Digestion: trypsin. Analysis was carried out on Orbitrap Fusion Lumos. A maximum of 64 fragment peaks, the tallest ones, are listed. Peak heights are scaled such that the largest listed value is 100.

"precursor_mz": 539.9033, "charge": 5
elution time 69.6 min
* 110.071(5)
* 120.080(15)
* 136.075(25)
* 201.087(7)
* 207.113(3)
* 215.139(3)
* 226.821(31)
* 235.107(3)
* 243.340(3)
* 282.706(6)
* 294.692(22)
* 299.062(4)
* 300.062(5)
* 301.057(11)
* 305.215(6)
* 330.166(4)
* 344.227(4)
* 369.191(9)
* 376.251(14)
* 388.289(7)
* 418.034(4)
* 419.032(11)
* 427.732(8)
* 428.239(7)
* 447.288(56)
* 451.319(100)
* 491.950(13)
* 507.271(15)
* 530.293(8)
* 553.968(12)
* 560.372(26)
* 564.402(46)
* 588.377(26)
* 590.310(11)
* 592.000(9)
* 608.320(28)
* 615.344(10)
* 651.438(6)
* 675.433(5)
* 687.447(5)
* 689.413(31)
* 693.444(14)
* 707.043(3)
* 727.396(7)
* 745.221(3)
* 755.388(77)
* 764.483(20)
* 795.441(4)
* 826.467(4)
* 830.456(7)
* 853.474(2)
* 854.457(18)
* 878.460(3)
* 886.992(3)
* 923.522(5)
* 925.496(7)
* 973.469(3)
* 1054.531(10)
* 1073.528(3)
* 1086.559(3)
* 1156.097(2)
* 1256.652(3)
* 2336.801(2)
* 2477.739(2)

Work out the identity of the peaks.
110.071,imm H
136.075,imm Y
207.113,internal YA-CO
215.139,internal TL
235.107,internal YA
294.692,y2++
305.215,tag ion
344.227,y3++
376.251,b1
447.288,b2
451.319,y1
491.950,y10+++
530.293,y11+++
553.968,y12+++
560.372,b3
588.377,y2
615.344,y14+++
687.447,y3
689.413,b4
830.456,y12++
886.992,y13++
923.522,b6

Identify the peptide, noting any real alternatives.
[TMTpro]-AAIEYAIAN[Deamidated]DRDSVTLVHK[TMTpro]
Chance of being right: 0.85
Other candidates: -